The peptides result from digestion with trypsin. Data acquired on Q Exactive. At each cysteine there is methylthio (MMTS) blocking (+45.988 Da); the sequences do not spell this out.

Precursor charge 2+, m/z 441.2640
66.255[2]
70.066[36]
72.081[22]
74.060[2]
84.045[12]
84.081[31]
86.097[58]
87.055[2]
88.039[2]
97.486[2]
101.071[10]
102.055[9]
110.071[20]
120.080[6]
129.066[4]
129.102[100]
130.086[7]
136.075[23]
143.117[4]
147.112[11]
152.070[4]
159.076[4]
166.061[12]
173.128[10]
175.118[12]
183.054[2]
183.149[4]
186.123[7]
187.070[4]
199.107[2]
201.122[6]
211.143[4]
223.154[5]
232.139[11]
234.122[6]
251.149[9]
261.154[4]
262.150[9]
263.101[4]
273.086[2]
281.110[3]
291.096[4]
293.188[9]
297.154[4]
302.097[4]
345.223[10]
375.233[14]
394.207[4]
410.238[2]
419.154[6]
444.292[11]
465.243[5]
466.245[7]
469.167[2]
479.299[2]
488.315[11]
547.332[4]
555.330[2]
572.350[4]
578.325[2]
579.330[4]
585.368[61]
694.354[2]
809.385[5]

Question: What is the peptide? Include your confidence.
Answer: (pyro)-QGKPLLSR - strong

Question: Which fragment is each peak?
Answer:
70.07	immonium P
84.05	a1
84.08	immonium K-17
86.10	immonium L/I
101.07	immonium Q
175.12	y1
262.15	y2
293.19	y5^2+
297.15	b3
375.23	y3
394.21	b4
488.32	y4
585.37	y5

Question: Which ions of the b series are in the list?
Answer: b3 and b4.

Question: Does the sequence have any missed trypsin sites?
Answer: No missed sites.

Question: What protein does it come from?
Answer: Coatomer subunit delta (RET2, P43621), residues 12 to 19 (other genes whose proteins hold it: 1).